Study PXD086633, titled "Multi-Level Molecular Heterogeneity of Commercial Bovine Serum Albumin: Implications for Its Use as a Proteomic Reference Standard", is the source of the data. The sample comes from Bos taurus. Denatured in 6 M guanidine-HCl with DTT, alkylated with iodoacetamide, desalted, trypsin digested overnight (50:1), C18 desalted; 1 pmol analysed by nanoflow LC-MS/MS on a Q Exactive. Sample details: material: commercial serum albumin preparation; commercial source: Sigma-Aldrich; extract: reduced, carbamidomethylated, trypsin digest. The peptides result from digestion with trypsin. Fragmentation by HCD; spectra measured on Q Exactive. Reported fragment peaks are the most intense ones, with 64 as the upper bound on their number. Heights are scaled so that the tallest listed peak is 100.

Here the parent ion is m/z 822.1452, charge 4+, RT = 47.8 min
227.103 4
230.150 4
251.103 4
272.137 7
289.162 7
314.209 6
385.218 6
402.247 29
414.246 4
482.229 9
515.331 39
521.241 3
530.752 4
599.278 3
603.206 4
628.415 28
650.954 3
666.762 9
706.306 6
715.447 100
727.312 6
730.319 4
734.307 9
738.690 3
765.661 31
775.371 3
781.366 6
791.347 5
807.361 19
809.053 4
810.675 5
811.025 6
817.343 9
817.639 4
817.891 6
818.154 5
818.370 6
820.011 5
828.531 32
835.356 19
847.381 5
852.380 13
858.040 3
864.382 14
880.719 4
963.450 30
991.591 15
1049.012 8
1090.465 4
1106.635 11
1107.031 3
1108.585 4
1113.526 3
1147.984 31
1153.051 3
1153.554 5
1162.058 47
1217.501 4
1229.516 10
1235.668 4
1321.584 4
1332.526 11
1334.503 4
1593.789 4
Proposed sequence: VGTRC[Carbamidomethyl]C[Carbamidomethyl]TKPESERMPC[Carbamidomethyl]TEDYLSLILNR - confident
Mods: carbamidomethylation on C5, carbamidomethylation on C6 and carbamidomethylation on C16; Bond coverage: 17 of 26; Taxon: Bos taurus; Measured neutral mass: 3284.552 Da
Matched peaks:
ion	m/z
y(2)	289.162
y(3)	402.247
y(4)	515.331
y(5)	628.415
y(6)	715.447
y(7)	828.531
y(8)	991.591
y(10)	1235.668
y(13)	1593.789
y(17)²⁺	1049.012
y(18)²⁺	1113.526
y(19)²⁺	1162.058
b(4)	414.246
b(6)	734.307
b(7)	835.356
b(8)	963.450
b(8)²⁺	482.229
b(9)²⁺	530.752
b(13)²⁺	781.366
b(13)³⁺	521.241
b(18)²⁺	1090.465
b(18)³⁺	727.312
b(19)²⁺	1147.984
b(19)³⁺	765.661
b(20)²⁺	1229.516
b(20)³⁺	820.011
y(2)-NH3	272.137
y(3)-NH3	385.218
y(19)-H2O²⁺	1153.051
y(19)-NH3²⁺	1153.554
b(7)-H2O	817.343
a(3)	230.150
a(7)	807.361
precursor-H2O⁴⁺	817.639
precursor-NH3⁴⁺	817.891
internal PE	227.103
internal LSL	314.209
internal PESER	599.278
internal PC[Carbamidomethyl]TED	603.206
internal PESERM	730.319